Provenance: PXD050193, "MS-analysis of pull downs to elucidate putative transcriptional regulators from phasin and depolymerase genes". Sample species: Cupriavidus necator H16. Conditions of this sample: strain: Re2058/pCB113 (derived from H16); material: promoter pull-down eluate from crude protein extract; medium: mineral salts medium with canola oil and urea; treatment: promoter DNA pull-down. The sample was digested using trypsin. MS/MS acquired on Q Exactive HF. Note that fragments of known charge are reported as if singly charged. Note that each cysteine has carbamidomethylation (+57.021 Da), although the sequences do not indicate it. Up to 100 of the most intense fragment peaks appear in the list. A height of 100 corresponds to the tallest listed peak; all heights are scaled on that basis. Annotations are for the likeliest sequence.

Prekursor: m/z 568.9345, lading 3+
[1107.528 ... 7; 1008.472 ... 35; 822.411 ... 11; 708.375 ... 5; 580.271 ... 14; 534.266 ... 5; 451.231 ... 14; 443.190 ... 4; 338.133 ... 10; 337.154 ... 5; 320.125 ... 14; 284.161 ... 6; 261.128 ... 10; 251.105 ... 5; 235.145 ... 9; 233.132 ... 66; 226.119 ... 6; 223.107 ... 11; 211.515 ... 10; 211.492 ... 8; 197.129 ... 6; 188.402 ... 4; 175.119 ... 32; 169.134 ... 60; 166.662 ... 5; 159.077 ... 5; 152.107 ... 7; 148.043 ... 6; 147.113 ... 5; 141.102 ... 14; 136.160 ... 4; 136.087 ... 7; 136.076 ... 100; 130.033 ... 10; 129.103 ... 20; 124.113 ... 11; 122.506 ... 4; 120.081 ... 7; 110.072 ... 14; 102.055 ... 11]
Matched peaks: 175.119 -> y1 +R | 451.231 -> y3 +FE | 226.119 -> y3 2+ | 580.271 -> y4 +E | 708.375 -> y5 +K | 822.411 -> y6 +N | 1008.472 -> y8 +GE | 1107.528 -> y9 +V | 261.128 -> b2 +M[Oxidation]I | 197.129 -> b2-CH4SO | 284.161 -> b3-CH4SO | 233.132 -> a2 | 223.107 -> int SY-CO | 251.105 -> int SY | 320.125 -> int SSY-H2O | 338.133 -> int SSY | 102.055 -> imm(E) | 120.081 -> imm(F) | 136.076 -> imm(Y)
Likeliest peptide: M[Oxidation]ISSYVGENKEFER
Match probability: 99%
Formula: C73H113N19O26S
Calculated monoisotopic mass: 1703.7825 Da
Precursor error: -0.5 ppm
Protein's organism: Cupriavidus necator
Measured neutral mass: 1703.782 Da
Residues whose order the peaks leave open: M1-I2, S3-Y5, G7-E8, F12-E13